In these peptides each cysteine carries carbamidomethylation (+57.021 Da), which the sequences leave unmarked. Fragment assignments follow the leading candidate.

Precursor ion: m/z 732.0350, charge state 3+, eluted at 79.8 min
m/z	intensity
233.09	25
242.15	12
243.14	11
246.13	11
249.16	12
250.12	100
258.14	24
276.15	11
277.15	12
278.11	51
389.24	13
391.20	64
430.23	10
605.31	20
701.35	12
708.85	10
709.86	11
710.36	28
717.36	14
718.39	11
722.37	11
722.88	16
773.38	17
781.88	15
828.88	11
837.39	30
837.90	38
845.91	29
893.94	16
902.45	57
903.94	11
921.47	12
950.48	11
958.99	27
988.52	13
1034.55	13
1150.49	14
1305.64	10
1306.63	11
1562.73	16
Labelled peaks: 250.12 [a_2], 391.20 [b_3], 902.45 [y_15++], 278.11 [b_2], 837.90 [y_14-NH3++ M+1], 837.39 [y_14-NH3++], 845.91 [y_14++], 958.99 [y_16++], 258.14 [y_2-H2O], 605.31 [y_5], 773.38 [y_13-NH3++], 893.94 [y_15-NH3++], 1562.73 [y_13], 781.88 [y_13++], 717.36 [y_12++], 389.24 [y_3], 277.15 [int(YL)], 249.16 [int(YL-CO)], 242.15 [int(LQ)], 1306.63 [y_11 M+1], 950.48 [y_16-NH3++], 276.15 [y_2], 243.14 [int(EI)], 718.39 [y_6], 1305.64 [y_11], 708.85 [y_12-NH3++]
First choice: NYLLQEQTDENKLSEIEK [secure, 99%]
Elemental formula: C94H152N24O36; Calculated monoisotopic mass: 2193.0801 Da; Explained intensity: 76%; Backbone bonds with an ion: 10 of 17; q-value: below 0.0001; From protein: Acetoin dehydrogenase E1 component TPP-dependent alpha subunit (BATR1942_01640, A0ABN3Z5V3); Protein's organism: Bacillus atrophaeus; Precursor neutral mass: 2193.083 Da

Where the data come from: The sample comes from Bacillus atrophaeus ATCC 9372. Cleaved with trypsin. Instrument: Q Exactive HF.